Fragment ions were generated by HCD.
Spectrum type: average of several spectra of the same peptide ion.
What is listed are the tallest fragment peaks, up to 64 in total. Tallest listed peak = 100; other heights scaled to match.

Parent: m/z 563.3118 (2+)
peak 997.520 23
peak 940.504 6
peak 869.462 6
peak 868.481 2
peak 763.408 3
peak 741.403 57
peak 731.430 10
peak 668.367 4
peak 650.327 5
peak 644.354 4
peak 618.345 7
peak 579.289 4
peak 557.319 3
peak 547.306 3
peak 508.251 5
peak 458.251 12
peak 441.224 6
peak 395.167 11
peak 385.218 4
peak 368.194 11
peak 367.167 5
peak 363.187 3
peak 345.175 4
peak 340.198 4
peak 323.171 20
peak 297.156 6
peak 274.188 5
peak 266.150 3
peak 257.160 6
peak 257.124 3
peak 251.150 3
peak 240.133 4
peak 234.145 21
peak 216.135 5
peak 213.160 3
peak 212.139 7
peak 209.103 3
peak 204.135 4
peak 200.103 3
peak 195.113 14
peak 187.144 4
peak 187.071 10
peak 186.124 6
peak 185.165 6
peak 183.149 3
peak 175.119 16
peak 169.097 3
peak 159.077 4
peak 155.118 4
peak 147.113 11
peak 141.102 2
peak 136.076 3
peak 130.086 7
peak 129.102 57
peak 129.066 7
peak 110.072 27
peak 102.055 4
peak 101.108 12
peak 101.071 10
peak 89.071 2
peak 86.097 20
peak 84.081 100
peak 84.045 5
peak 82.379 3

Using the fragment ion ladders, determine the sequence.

Given a precursor m/z of 563.3118 and a charge of 2+, the neutral mass equals 1124.609 Da.

y series, C-terminal residue first, counted from water plus a proton (19.018):
y1 175.119: +156.101 = R
y3 458.251: +283.132 = a gap that could be P + W
y4 557.319: +99.068 = V
y5 644.354: +87.035 = S
y6 741.403: +97.049 = P
y7 869.462: +128.059 = Q
y8 940.504: +71.042 = A
y9 997.520: +57.016 = G
Subtract the last y ion from the whole peptide (MH+): 128.10 = K

The b ions, taken from the N-terminus, build up from a proton (1.007):
b2 186.124: +185.117 = a gap that could be G + K
b3 257.160: +71.036 = A
b4 385.218: +128.058 = Q
b? 668.367: +283.149 = a gap that could be P + W
Delta mass, final b ion to full peptide (MH+ minus water): 439.24 = a gap, not read here

Result: KGAQPSV[283.132 Da]R, incomplete where a mass is shown.

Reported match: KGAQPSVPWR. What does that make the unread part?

- PW: calculated 283.132, observed 283.132
Whole peptide: calculated 1124.609 Da, measured 1124.609.

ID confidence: high, 99%
Fragment annotation: {"84.05": "immonium Q-17", "84.08": "immonium K-17", "101.07": "immonium Q", "101.11": "a1", "169.10": "b2-17", "175.12": "y1", "186.12": "b2", "240.13": "b3-17", "257.12": "int GAQ", "257.16": "b3", "297.16": "int AQP", "368.19": "b4-17", "385.22": "b4", "441.22": "y3-17", "458.25": "y3", "557.32": "y4", "644.35": "y5", "668.37": "b7", "741.40": "y6", "869.46": "y7", "940.50": "y8", "997.52": "y9"}